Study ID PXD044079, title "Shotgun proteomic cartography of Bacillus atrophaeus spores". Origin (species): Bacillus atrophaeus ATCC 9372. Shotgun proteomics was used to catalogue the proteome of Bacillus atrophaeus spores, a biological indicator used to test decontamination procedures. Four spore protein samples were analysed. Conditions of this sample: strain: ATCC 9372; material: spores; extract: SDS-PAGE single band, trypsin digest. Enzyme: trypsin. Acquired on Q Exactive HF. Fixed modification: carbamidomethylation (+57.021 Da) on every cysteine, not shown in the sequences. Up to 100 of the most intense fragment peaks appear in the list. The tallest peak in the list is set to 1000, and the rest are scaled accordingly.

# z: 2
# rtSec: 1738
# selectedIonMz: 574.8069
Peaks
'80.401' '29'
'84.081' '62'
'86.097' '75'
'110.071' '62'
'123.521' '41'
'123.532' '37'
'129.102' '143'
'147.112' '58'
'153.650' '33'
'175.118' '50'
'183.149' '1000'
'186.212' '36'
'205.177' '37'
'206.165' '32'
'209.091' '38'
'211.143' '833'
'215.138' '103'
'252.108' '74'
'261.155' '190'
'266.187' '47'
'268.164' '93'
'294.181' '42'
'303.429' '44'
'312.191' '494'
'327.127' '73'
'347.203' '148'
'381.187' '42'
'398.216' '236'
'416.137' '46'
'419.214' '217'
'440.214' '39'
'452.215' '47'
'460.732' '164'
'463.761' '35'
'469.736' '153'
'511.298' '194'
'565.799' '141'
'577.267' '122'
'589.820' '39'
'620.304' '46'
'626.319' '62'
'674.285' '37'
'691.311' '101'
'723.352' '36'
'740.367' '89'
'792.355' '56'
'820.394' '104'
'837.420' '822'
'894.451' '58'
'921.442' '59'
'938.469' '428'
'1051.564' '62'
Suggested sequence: PLTPNDIHNK (99%)
Elemental formula: C50H81N15O16 | Monoisotopic mass: 1147.5986 Da | Protein's organism: Bacillus atrophaeus | Observed mass: 1147.599 Da | Order not shown by the fragments: P1-L2
Marked peaks: 147.112 -> y1, 261.155 -> y2, 398.216 -> y3, 511.298 -> y4, 626.319 -> y5, 740.367 -> y6, 837.420 -> y7, 419.214 -> y7^2+, 938.469 -> y8, 469.736 -> y8^2+, 211.143 -> b2, 312.191 -> b3, 129.102 -> y1-H2O, 381.187 -> y3-NH3, 820.394 -> y7-NH3, 921.442 -> y8-NH3, 460.732 -> y8-H2O^2+, 294.181 -> b3-H2O, 620.304 -> b6-H2O, 183.149 -> a2, 565.799 -> precursor-H2O^2+, 215.138 -> internal-LT, 252.108 -> internal-HN, 327.127 -> internal-PND, 440.214 -> internal-PNDI, 691.311 -> internal-PNDIHN, 84.081 -> immonium K-NH3, 86.097 -> immonium L/I, 110.071 -> immonium H